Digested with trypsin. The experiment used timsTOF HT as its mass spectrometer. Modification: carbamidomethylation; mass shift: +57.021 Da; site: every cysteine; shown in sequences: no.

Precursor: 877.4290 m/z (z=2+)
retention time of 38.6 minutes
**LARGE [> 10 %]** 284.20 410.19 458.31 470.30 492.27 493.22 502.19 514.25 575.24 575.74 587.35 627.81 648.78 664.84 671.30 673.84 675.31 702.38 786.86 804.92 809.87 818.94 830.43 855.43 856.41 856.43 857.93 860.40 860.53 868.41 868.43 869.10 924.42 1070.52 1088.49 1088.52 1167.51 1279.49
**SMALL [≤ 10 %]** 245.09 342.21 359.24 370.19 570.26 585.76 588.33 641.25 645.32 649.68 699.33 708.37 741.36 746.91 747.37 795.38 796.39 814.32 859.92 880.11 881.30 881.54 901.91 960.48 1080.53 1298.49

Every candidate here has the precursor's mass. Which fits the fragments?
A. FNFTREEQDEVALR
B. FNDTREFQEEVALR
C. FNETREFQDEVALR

Answer: A
Ion types: b and y; matched: 10 for A, 5 for B and 8 for C.

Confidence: very high, 99%
Peak annotations:
- y3, 359.24
- y4, 458.31
- y5, 587.35
- y6, 702.38
- y7, 830.43
- y9, 1088.52
- b6, 795.38
- b7, 924.42
- b9, 1167.51
- b10²⁺, 648.78
- y9-H2O, 1070.52
- b2-NH3, 245.09
- b9-NH3²⁺, 575.74
- parent-H2O²⁺, 868.43
- int(VAL), 284.20